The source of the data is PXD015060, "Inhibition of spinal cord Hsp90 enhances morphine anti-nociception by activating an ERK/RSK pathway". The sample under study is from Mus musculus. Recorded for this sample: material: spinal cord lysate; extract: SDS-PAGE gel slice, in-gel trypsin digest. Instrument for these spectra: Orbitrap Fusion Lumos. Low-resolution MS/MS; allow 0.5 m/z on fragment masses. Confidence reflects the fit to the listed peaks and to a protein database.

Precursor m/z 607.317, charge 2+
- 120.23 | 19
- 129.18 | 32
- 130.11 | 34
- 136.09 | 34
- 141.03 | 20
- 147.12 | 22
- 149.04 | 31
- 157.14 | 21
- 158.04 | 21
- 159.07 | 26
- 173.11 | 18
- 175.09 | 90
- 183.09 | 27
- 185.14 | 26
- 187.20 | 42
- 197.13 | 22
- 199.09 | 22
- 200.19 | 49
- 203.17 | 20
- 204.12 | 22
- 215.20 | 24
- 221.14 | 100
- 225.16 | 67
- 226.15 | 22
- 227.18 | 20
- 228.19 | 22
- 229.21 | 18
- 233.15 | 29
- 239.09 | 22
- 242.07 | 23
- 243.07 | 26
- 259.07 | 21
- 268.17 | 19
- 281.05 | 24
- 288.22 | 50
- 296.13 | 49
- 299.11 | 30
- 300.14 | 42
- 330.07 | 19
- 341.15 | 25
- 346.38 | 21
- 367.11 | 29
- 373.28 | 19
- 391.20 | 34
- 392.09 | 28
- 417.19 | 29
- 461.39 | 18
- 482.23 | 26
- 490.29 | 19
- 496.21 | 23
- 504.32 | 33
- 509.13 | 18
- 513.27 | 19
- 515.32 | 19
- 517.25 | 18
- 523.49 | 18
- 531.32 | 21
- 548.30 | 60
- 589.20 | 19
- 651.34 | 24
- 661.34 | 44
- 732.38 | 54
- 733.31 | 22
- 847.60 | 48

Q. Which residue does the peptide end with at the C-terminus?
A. Arginine (R).

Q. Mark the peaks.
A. y1+ +R (175.09), y2+ +L (288.22), y3+ +E (417.19), y4+ +M (548.30), y5+ +I (661.34), y6+ +A (732.38), y7+ +D (847.60), b2+ +[-17.0265]-QA (183.09), b3+ +L (296.13), b4+ +A (367.11), b5+ +D (482.23), a3+ (268.17), y6+ 13C (733.31)

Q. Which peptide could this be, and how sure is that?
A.
1) [-17.0265]-QALADAIMELR (99%)

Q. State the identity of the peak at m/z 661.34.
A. m/z 661.34 = y5+; the last 5 residues (IMELR), charge 1+.